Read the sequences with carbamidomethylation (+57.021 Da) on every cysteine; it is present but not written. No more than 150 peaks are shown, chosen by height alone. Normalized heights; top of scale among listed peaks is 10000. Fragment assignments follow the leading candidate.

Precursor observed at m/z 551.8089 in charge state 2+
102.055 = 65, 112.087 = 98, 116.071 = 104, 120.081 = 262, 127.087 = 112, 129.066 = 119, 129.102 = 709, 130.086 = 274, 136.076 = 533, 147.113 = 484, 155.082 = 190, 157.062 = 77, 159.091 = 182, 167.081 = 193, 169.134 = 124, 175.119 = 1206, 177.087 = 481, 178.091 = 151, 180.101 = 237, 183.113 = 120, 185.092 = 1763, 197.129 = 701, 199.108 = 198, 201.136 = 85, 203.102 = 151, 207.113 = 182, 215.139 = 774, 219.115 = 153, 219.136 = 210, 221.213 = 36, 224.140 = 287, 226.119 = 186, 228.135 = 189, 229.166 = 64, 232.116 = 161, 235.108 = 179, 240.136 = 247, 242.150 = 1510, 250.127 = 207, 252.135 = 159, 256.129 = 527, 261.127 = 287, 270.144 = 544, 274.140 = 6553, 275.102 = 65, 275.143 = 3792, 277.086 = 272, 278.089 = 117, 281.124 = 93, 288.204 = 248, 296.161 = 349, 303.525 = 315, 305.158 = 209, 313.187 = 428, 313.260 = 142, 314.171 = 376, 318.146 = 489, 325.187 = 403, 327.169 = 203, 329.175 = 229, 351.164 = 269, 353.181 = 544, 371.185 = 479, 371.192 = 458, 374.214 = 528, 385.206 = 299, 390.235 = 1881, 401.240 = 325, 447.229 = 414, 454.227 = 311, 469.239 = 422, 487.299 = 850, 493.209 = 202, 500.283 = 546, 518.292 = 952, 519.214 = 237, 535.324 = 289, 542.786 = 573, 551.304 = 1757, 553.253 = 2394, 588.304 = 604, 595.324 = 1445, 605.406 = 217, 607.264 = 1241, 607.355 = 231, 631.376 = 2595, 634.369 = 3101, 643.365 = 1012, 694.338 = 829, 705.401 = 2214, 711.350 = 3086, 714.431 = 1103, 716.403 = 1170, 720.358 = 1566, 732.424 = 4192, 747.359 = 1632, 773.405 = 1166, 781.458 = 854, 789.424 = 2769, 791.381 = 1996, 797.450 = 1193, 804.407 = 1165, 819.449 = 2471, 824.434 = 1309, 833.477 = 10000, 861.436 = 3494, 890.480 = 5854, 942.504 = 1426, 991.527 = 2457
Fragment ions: 147.113 = y1+, 390.235 = y4+, 518.292 = y5+, 631.376 = y6+, 732.424 = y7+, 833.477 = y8+, 157.062 = b2+, 270.144 = b3+, 371.192 = b4+, 129.102 = y1-H2O+, 130.086 = y1-NH3+, 500.283 = y5-H2O+, 252.135 = b3-H2O+, 353.181 = b4-H2O+, 454.227 = b5-H2O+, 129.066 = a2+, 242.150 = a3+
Top hit: (fo)-AGITTLQSGVK
Match probability: 55%
Precursor neutral mass: 1101.603 Da

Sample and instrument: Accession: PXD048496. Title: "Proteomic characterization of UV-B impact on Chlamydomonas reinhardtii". Taxon: Chlamydomonas reinhardtii. The sample: material: cells, membrane-enriched pellet; treatment: control (UV-B blocked); time: 16 h; medium: High Salt Medium. The digest was prepared with trypsin. Measurements were performed with Q Exactive HF as the instrument.